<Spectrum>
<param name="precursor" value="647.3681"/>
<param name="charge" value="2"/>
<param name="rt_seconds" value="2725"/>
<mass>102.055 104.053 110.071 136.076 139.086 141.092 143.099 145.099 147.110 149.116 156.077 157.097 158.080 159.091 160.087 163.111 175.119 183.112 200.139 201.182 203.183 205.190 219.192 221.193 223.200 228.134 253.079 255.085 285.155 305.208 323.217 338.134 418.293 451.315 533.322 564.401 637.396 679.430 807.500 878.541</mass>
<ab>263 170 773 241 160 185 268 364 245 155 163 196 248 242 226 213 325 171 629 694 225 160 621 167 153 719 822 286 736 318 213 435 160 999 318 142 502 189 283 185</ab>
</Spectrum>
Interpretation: NLGMAGLWK[iTRAQ8plex]
ID confidence: near certain, 99%
Modified residues: an iTRAQ 8-plex tag on K9
Molecular formula: C52[13C]7H96N15[15N]O14S
Calculated mass: 1292.7218 Da
Explained intensity: 33%
Bond coverage: 6 of 8
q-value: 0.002
Protein: Phosphate carrier protein, mitochondrial (C7M84_008017, A0A3R7MZV2)
Species: Penaeus vannamei
Measured neutral mass: 1292.722 Da
Residues the ladder does not order: N1-L2, G6-L7
Ions assigned: imm(M) (104.053) | imm(W) (159.091) | a2 (200.139) | b2 (228.134) | b3 (285.155) | y1 (451.315) | y2 (637.396) | y4 (807.500) | y5 (878.541)

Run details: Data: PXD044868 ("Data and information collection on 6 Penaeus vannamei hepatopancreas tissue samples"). The sample was taken from Penaeus vannamei. Sample conditions: material: hepatopancreas; treatment: white spot syndrome virus infection; time: 12 h post infection. The protein sample was treated with trypsin for digestion. Which instrument? Q Exactive HF.